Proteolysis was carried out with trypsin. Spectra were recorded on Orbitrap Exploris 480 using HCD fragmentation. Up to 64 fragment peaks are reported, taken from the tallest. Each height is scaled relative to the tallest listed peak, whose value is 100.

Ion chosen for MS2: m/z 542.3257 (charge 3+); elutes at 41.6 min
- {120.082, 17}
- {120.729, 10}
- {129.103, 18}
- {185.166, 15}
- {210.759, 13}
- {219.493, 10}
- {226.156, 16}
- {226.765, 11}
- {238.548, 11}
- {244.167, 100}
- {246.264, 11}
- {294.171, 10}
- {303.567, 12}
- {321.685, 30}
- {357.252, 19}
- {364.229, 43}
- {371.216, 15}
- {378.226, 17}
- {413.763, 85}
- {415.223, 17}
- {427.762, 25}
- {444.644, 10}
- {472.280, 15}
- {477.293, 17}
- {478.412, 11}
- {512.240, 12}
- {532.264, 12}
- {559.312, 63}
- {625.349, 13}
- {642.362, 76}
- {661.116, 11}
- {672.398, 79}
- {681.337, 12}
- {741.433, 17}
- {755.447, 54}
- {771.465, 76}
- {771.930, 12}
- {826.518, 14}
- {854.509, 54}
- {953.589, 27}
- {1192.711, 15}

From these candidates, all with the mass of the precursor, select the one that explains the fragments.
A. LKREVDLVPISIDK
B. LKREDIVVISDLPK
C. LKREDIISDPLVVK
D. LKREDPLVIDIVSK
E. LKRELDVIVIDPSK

Option: B; peptide: LKREDIVVISDLPK. How many b and y ions match? 8 for A, 14 for B, 4 for C, 2 for D and 6 for E.

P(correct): 0.99
Ion assignments:
244.167 y2
672.398 y6
771.465 y7
642.362 b5
559.312 y5
755.447 b6
854.509 b7
321.685 b5^2+
953.589 b8
427.762 b7^2+
357.252 y3
129.103 y1-H2O
378.226 b6^2+
415.223 int(VISD)
477.293 b8^2+
226.156 y2-H2O
472.280 y4
826.518 a7